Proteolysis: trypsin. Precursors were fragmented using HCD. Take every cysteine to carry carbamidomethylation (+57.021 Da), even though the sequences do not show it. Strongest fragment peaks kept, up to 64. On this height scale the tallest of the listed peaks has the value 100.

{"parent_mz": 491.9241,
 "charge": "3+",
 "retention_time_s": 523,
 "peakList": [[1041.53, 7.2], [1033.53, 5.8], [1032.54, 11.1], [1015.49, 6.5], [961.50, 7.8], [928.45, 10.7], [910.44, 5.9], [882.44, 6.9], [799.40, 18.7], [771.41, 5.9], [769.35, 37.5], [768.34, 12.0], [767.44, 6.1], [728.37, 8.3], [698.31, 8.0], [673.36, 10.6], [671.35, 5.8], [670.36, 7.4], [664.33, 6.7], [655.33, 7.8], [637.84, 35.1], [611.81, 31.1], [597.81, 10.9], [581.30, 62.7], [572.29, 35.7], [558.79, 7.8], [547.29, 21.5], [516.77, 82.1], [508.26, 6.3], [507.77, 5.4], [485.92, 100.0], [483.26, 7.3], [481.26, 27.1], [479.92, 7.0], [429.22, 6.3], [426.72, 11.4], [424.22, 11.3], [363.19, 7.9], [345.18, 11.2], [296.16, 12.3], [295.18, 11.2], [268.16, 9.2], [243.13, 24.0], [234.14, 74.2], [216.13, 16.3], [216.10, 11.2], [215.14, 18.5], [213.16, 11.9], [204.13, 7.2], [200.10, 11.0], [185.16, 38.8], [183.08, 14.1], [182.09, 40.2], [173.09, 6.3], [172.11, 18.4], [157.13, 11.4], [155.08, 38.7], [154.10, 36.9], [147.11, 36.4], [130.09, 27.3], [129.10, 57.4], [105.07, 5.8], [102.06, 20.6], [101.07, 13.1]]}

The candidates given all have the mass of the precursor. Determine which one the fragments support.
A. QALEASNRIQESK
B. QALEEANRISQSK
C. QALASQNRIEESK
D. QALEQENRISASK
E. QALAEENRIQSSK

The answer is A, QALEASNRIQESK. Ion types: b and y; matched: 12 for A, 9 for B, 8 for C, 9 for D and 9 for E.

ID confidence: 99%
Peak labels: a(1) (101.07); imm E (102.06); y(1)-H2O (129.10); y(1)-NH3 (130.09); y(1) (147.11); a(2) (172.11); y(3)-H2O++ (173.09); b(2)-H2O (182.09); b(2)-NH3 (183.08); b(2) (200.10); internal LE-CO (215.14); y(2)-H2O (216.13); y(2) (234.14); internal LE (243.13); b(3)-H2O (295.18); b(3)-NH3 (296.16); y(3)-H2O (345.18); y(3) (363.19); b(4)-H2O (424.22); b(8)-H2O++ (426.72); internal ASNR (429.22); y(8)++ (481.26); b(9)-H2O++ (483.26); precursor-H2O+++ (485.92); y(9)-H2O++ (507.77); y(9)-NH3++ (508.26); y(9)++ (516.77); b(10)-H2O++ (547.29); y(10)-H2O++ (572.29); y(10)++ (581.30); b(11)-H2O++ (611.81); y(11)++ (637.84); b(12)-H2O++ (655.33); b(12)++ (664.33); y(12)++ (673.36); y(8) (961.50); y(9) (1032.54)